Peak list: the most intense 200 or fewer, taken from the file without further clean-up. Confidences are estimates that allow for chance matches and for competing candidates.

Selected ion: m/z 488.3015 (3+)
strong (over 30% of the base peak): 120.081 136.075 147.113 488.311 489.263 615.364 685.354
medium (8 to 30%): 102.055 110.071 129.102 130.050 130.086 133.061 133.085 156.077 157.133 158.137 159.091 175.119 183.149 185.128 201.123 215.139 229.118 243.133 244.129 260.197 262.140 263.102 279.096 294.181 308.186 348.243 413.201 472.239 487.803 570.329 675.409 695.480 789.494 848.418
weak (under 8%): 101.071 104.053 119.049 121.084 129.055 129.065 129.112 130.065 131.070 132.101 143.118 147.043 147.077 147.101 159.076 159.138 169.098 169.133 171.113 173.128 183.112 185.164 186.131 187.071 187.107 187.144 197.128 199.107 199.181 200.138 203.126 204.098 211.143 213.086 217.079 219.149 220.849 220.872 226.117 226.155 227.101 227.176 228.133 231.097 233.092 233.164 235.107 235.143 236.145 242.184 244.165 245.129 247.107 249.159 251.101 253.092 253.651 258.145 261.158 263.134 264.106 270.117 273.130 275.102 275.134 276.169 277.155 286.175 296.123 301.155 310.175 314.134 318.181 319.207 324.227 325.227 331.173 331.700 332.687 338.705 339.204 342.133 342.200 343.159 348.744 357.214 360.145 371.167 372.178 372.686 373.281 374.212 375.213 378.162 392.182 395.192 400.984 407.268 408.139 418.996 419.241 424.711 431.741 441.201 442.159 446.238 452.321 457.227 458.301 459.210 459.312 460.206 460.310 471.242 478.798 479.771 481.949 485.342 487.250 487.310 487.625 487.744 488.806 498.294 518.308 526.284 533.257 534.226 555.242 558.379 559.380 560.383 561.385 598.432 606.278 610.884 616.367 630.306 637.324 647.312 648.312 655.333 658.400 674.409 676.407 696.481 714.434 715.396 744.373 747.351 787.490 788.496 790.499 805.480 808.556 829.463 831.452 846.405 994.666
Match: LEPESVIPILKPK
Probability correct: 90%
Calculated monoisotopic mass: 1461.8807 Da
Mass error: +1.4 ppm
Share of listed intensity explained: 13%
Bond coverage: 9 of 12
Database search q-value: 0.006
Neutral mass: 1461.883 Da
Order taken from the database: P3-E4, S5-V6, L10-K11
Peak identities:
147.113,y1+
244.165,y2+
485.342,y4+
598.432,y5+
695.480,y6+
348.243,y6++
808.556,y7+
994.666,y9+
610.884,y11++
675.409,y12++
243.133,b2+
655.333,b6+
129.102,y1-H2O+
130.086,y1-NH3+
226.155,y2-H2O+
637.324,b6-H2O+
215.139,a2+
102.055,immonium E
348.744,y6++ M+1
696.481,y6+ M+1

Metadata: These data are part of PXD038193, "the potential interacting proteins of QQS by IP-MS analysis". The sample under study is from Arabidopsis thaliana. Proteolysis was carried out with trypsin. Which instrument and fragmentation? LTQ and HCD.